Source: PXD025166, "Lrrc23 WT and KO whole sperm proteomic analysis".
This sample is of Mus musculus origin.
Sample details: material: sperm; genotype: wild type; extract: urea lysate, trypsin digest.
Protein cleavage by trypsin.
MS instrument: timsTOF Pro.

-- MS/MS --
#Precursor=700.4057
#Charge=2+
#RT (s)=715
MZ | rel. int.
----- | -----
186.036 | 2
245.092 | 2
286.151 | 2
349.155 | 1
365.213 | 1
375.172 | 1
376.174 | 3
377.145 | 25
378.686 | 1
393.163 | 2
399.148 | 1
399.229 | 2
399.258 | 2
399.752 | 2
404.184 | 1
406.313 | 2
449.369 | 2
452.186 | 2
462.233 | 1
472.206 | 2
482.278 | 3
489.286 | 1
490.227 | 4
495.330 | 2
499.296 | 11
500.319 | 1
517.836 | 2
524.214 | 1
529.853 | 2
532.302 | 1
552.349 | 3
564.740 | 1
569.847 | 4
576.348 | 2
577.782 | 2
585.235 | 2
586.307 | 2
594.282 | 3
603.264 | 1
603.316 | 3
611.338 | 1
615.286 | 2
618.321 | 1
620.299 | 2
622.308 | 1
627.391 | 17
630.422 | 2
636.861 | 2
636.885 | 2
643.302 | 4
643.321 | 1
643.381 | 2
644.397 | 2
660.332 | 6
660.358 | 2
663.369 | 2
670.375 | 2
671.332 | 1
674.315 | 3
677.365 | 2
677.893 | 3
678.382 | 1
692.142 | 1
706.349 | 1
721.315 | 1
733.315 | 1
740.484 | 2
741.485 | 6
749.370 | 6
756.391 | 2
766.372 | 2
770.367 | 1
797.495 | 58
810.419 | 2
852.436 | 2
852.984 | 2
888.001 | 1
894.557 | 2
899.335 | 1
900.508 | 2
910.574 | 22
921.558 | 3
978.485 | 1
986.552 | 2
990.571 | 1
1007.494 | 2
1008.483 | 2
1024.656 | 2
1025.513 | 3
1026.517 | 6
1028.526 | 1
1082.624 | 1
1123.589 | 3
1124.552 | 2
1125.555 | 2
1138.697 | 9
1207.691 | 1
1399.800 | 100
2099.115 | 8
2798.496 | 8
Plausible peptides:
1. [Carbamidomethyl]-GFDILGIKPVQR [likely]
Neutral mass: 1398.797 Da
What each peak is: 499.296 (y4); 627.391 (y5); 740.484 (y6); 797.495 (y7); 399.258 (y7(2+)); 910.574 (y8); 1138.697 (y10); 569.847 (y10(2+)); 643.381 (y11(2+)); 377.145 (b3); 490.227 (b4); 603.316 (b5); 660.332 (b6); 286.151 (y2-17); 1207.691 (b11-18); 349.155 (a3); 462.233 (a4); 1399.800 (precursor)